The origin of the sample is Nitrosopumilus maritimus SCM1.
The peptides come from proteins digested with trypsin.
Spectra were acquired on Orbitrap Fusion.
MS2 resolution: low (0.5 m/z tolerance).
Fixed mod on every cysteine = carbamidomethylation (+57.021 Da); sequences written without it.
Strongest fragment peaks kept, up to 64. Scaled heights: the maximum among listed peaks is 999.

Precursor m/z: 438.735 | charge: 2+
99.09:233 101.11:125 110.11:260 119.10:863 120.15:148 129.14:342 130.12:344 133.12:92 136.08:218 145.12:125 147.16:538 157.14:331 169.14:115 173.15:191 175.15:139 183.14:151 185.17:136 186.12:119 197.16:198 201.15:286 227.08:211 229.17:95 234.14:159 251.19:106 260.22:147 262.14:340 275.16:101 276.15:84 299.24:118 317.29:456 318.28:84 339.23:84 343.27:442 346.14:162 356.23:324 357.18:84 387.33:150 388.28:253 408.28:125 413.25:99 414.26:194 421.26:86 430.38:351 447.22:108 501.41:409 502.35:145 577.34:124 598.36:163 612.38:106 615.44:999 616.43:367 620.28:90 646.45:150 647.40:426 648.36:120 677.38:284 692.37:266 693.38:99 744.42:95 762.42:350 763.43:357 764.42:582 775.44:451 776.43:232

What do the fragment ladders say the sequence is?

Precursor neutral mass is 875.455 Da (m/z 438.735, charge state 2+).

y ladder as read from the C-terminus, with water plus a proton (19.018) as the base:
y1 147.16: +128.14 = K/Q
y2 260.22: +113.06 = L/I
y3 317.29: +57.07 = G
y4 430.38: +113.09 = L/I
y5 501.41: +71.03 = A
y6 615.44: +114.03 = N
y7 775.44: +160.00 = C(+57.02)
Gap from the last y ion to MH+: 101.02 = T

The b ions, taken from the N-terminus, build up from a proton (1.007):
b2 262.14: +261.13 = tentatively C(+57.02) + T, or F + N, or M(+15.99) + N, order unknown
b4 447.22: +185.08 = tentatively A + N, or G + K/Q, order unknown

TCNALGIK, calculated mass 875.453 Da, is the peptide that was matched. Note that the steps do not separate L from I or K from Q.

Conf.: firm, 99%
Assignments:
129.14 y1-18
147.16 y1
234.14 a2
251.19 y5(2+)
260.22 y2
262.14 b2
299.24 y3-18
317.29 y3
388.28 y7(2+)
430.38 y4
447.22 b4
501.41 y5
502.35 y5+i
598.36 y6-17
615.44 y6
616.43 y6+i
775.44 y7
776.43 y7+i